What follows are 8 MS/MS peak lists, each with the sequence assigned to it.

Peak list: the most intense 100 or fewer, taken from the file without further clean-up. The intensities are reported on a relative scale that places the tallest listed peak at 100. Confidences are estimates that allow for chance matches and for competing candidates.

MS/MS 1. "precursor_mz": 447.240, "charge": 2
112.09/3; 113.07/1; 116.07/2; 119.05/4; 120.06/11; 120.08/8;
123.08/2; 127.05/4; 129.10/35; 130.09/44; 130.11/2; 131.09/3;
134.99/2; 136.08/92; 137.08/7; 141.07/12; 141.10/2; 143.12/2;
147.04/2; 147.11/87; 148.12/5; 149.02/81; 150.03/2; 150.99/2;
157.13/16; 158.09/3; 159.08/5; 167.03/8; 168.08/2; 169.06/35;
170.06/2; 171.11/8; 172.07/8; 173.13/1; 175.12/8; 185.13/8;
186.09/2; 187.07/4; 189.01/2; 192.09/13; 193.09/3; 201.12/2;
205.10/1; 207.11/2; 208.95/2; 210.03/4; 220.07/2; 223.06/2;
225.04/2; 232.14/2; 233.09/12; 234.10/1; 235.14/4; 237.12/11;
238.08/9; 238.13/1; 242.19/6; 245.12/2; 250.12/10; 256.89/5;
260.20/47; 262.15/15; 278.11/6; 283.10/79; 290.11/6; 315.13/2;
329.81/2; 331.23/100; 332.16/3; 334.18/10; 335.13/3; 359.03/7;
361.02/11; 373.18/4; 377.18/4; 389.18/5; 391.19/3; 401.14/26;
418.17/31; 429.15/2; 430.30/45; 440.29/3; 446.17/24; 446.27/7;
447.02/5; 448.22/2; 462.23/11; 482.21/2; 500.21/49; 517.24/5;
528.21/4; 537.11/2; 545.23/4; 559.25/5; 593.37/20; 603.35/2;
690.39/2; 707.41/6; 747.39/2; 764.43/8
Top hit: EGNYVALK
Conf.: 99%
Close rivals: none
Molecular formula: C40H64N10O13
Matched intensity: 60%
Bonds covered: 7 of 7
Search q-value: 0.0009
Measured neutral mass: 892.465 Da
Ions assigned: 147.11 y1, 260.20 y2, 331.23 y3, 430.30 y4, 593.37 y5, 707.41 y6, 764.43 y7, 187.07 b2, 129.10 y1-H2O, 130.09 y1-NH3, 242.19 y2-H2O, 690.39 y6-NH3, 169.06 b2-H2O, 283.10 b3-H2O, 545.23 b5-H2O, 159.08 a2, 143.12 internal VA-CO, 157.13 internal AL-CO, 171.11 internal VA, 172.07 internal GN, 185.13 internal AL, 250.12 internal NY-CO, 278.11 internal NY, 334.18 internal YVA, 335.13 internal GNY, 377.18 internal NYV, 448.22 internal NYVA, 136.08 immonium Y, 130.11 y1-H2O isotope, 131.09 y1-NH3 isotope, 137.08 immonium Y isotope, 148.12 y1 isotope, 170.06 b2-H2O isotope

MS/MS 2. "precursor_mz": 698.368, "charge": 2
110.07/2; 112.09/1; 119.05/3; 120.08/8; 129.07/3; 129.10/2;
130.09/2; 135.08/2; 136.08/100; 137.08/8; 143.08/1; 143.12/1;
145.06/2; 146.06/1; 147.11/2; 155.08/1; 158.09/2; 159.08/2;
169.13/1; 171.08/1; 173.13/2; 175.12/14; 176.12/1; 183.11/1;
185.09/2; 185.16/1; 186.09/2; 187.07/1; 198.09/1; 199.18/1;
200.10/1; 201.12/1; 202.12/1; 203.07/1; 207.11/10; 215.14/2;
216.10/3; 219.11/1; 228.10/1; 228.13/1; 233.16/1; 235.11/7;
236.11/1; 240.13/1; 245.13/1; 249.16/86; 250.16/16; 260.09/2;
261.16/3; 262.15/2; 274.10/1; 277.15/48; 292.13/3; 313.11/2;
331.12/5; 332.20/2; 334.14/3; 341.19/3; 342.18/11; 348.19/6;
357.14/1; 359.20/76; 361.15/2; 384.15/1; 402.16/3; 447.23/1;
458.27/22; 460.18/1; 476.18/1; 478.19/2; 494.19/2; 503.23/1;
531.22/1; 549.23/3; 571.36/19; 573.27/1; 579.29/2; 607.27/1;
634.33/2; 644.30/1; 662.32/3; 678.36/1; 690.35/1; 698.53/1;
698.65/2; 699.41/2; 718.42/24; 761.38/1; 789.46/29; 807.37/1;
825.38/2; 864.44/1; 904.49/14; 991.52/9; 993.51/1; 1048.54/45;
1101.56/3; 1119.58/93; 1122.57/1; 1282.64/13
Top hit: IYAGSDAFLVPSR
Conf.: 99%
Close rivals: none
Molecular formula: C64H98N16O19
Matched intensity: 90%
Bonds covered: 12 of 12
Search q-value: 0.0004
Measured neutral mass: 1394.721 Da
Ions assigned: 175.12 y1, 262.15 y2, 359.20 y3, 458.27 y4, 571.36 y5, 718.42 y6, 789.46 y7, 904.49 y8, 991.52 y9, 1048.54 y10, 1119.58 y11, 1282.64 y12, 277.15 b2, 348.19 b3, 607.27 b6, 825.38 b8, 158.09 y1-NH3, 245.13 y2-NH3, 341.19 y3-H2O, 342.18 y3-NH3, 1101.56 y11-H2O, 807.37 b8-H2O, 249.16 a2, 129.07 internal AG, 145.06 internal GS, 159.08 internal DA-CO, 185.09 internal PS, 187.07 internal DA, 198.09 internal AGS-H2O, 203.07 internal SD, 207.11 internal YA-CO, 216.10 internal AGS, 219.11 internal AF, 233.16 internal FL-CO, 235.11 internal YA, 260.09 internal GSD, 261.16 internal FL, 274.10 internal SDA, 292.13 internal YAG, 331.12 internal AGSD, 332.20 internal AFL, 334.14 internal DAF, 447.23 internal DAFL, 112.09 immonium R-NH3, 120.08 immonium F, 136.08 immonium Y, 137.08 immonium Y isotope, 176.12 y1 isotope, 236.11 internal YA isotope, 250.16 a2 isotope

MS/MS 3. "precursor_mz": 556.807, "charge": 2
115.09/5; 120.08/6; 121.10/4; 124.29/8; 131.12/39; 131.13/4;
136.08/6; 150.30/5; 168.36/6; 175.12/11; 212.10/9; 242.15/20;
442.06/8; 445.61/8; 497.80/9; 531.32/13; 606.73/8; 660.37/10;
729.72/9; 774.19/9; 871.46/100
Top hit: IQPNEGVSLR
Conf.: 90%
Close rivals: none
Molecular formula: C47H81N15O16
Matched intensity: 55%
Bonds covered: 4 of 9
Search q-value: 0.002
Measured neutral mass: 1111.599 Da
Ions assigned: 175.12 y1, 531.32 y5, 660.37 y6, 871.46 y8, 242.15 b2, 212.10 internal PN

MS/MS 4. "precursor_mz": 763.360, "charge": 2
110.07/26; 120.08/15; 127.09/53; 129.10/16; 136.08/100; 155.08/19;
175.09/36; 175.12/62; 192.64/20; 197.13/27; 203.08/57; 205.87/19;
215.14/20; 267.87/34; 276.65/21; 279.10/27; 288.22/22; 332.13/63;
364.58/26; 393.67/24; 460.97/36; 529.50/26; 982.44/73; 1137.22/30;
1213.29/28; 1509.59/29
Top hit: AMEIVYSDAELER
Conf.: 90%
Close rivals: none
Molecular formula: C65H104N16O24S
Matched intensity: 43%
Bonds covered: 4 of 12
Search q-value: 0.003
Measured neutral mass: 1524.705 Da
Ions assigned: 175.12 y1, 982.44 y8, 203.08 b2, 332.13 b3, 175.09 a2, 136.08 immonium Y

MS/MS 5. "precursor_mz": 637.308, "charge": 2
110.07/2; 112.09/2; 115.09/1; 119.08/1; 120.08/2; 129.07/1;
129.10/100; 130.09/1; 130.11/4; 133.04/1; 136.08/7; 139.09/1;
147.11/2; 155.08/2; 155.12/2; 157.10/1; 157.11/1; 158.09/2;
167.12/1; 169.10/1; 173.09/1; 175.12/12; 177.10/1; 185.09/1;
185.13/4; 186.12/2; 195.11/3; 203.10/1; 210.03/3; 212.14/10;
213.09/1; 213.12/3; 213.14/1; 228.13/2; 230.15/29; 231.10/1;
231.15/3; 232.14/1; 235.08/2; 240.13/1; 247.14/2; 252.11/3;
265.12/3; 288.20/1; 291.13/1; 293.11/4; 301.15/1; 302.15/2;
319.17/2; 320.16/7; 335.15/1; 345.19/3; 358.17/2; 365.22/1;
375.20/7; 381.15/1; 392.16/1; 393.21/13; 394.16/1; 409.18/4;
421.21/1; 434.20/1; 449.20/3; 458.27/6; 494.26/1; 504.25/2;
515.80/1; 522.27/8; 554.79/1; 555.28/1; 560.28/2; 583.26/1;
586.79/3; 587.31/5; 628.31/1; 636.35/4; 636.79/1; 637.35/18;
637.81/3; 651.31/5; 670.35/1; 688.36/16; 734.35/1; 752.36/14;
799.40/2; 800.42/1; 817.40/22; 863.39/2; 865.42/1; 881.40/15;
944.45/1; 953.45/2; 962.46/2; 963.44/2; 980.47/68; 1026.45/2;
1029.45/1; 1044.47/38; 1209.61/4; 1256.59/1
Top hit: TKYETEVTM(ox)R
Conf.: 99%
Close rivals: none
Molecular formula: C53H88N14O20S
Matched intensity: 52%
Bonds covered: 5 of 9
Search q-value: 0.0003
Measured neutral mass: 1272.601 Da
Ions assigned: 175.12 y1, 651.31 y5, 881.40 y7, 1044.47 y8, 586.79 y9^2, 230.15 b2, 393.21 b3, 157.11 y1-H2O, 158.09 y1-NH3, 458.27 y4-CH4SO, 587.31 y5-CH4SO, 688.36 y6-CH4SO, 817.40 y7-CH4SO, 863.39 y7-H2O, 980.47 y8-CH4SO, 1026.45 y8-H2O, 212.14 b2-H2O, 213.12 b2-NH3, 375.20 b3-H2O, 504.25 b4-H2O, 365.22 a3, 628.31 precursor-H2O^2, 394.16 internal YET, 421.21 internal KYE, 112.09 immonium R-NH3, 136.08 immonium Y, 213.14 b2-H2O isotope, 231.15 b2 isotope

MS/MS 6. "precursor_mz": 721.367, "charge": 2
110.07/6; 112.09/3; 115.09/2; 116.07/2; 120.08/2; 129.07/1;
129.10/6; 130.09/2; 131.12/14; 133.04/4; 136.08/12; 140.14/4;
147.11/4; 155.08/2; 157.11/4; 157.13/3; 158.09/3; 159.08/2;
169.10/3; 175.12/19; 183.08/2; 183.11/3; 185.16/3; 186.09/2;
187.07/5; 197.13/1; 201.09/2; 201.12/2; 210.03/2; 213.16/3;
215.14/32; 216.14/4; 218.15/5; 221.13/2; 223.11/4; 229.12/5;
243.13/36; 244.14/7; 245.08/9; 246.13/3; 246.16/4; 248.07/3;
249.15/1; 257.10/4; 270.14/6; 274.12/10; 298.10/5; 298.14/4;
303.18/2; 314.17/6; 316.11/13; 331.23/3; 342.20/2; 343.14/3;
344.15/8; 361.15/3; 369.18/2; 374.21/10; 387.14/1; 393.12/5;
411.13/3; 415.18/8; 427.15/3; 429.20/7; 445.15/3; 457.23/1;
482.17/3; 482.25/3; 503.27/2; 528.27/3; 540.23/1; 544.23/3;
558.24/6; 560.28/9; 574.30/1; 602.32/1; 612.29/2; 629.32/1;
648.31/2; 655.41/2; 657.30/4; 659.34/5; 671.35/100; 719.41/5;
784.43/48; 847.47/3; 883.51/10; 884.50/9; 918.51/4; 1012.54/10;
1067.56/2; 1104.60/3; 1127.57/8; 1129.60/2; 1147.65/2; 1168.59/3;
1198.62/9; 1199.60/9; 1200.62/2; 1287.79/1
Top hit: LEADEVLPAEAQR via the M+1 peak
Conf.: 90%
Close rivals: none
Molecular formula: C61H101N17O23
Matched intensity: 65%
Bonds covered: 10 of 12
Measured neutral mass: 1440.719 Da (M+1 peak)
Ions assigned: 175.12 y1, 303.18 y2, 374.21 y3, 574.30 y5, 671.35 y6, 784.43 y7, 883.51 y8, 1012.54 y9, 1127.57 y10, 1198.62 y11, 243.13 b2, 314.17 b3, 429.20 b4, 558.24 b5, 657.30 b6, 157.11 y1-H2O, 158.09 y1-NH3, 540.23 b5-H2O, 215.14 a2, 159.08 internal AD-CO, 169.10 internal PA, 183.08 internal EA-H2O, 185.16 internal VL-CO, 187.07 internal AD, 201.09 internal EA, 201.12 internal EV-CO, 213.16 internal VL, 229.12 internal EV, 245.08 internal DE, 298.10 internal EAD-H2O, 298.14 internal PAE, 316.11 internal EAD, 342.20 internal EVL, 344.15 internal DEV, 369.18 internal PAEA, 415.18 internal ADEV, 445.15 internal EADE, 457.23 internal DEVL, 112.09 immonium R-NH3, 216.14 a2 isotope, 244.14 b2 isotope

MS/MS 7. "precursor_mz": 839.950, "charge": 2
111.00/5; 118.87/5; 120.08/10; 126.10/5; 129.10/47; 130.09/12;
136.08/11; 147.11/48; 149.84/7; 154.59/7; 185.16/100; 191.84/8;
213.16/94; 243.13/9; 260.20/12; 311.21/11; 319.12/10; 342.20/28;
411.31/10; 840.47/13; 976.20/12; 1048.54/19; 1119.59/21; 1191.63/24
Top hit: VIEFAASKEDLDTLK
Conf.: 90%
Close rivals: none
Molecular formula: C75H123N17O26
Matched intensity: 72%
Bonds covered: 5 of 14
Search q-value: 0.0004
Measured neutral mass: 1677.885 Da
Ions assigned: 147.11 y1, 260.20 y2, 1119.59 y10, 213.16 b2, 342.20 b3, 129.10 y1-H2O, 130.09 y1-NH3, 185.16 a2, 243.13 internal IE, 120.08 immonium F

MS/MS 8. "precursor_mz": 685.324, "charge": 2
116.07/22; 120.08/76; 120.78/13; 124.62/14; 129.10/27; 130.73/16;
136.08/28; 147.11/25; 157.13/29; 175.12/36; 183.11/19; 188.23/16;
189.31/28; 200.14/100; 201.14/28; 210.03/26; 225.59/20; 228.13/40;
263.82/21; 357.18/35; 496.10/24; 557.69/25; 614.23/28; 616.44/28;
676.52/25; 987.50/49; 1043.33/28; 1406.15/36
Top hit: NLEFEEAAQYR
Conf.: 90%
Close rivals: none
Molecular formula: C60H88N16O21
Matched intensity: 40%
Bonds covered: 3 of 10
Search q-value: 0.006
Measured neutral mass: 1368.633 Da
Ions assigned: 175.12 y1, 228.13 b2, 357.18 b3, 200.14 a2, 120.08 immonium F, 136.08 immonium Y, 201.14 a2 isotope

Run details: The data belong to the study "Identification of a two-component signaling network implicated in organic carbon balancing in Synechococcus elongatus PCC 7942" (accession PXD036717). The biological material was derived from Synechococcus elongatus PCC 7942 = FACHB-805. The study looks for two-component signaling proteins in Synechococcus elongatus PCC 7942 that may sense sugar or energy status, using a strain engineered to export sucrose (CscB-SPS). Proximity labeling with APEX2 fused to RpaA, CikB, ManS or NblS mapped the protein interactors of each factor against the parent strain without the fusion. The runs here are combined search outputs for each bait-versus-control comparison. Proteins were subjected to digestion with trypsin. Data were collected on Q Exactive. Fragments with a clear isotope pattern were recalculated as singly charged ions.